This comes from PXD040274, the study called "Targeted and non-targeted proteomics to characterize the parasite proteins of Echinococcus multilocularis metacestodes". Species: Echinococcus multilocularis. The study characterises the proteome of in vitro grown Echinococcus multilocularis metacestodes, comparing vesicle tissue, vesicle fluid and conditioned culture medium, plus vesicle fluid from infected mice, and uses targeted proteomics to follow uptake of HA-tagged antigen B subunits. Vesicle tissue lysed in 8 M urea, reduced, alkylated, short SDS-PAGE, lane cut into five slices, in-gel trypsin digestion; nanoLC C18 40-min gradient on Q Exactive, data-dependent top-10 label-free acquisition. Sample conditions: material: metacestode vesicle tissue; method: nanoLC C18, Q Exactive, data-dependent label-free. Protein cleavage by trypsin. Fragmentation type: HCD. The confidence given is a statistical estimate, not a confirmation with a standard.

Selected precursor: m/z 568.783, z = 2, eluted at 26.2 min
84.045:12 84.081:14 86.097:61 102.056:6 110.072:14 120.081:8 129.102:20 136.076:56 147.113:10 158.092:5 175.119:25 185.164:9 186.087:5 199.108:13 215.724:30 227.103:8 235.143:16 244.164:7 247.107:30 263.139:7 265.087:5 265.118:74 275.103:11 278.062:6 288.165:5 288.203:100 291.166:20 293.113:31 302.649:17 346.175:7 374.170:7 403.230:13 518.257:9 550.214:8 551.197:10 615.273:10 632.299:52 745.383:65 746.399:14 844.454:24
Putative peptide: EYVLNDDIR, probability 99%
Chemical formula: C49H77N13O18
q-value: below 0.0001
Organism: Echinococcus multilocularis
Assigned peaks: y2 at 288.203 | a2 at 265.118 | y6 at 745.383 | immonium L/I at 86.097 | immonium Y at 136.076 | y5 at 632.299 | b2 at 293.113 | y1 at 175.119 | y7 at 844.454 | int. YV-CO at 235.143 | y3 at 403.230 | immonium E-H2O at 84.045 | b2-H2O at 275.103 | y5-NH3 at 615.273 | y4 at 518.257 | b3-H2O at 374.170 | int. YV at 263.139 | a1 at 102.056 | y1-NH3 at 158.092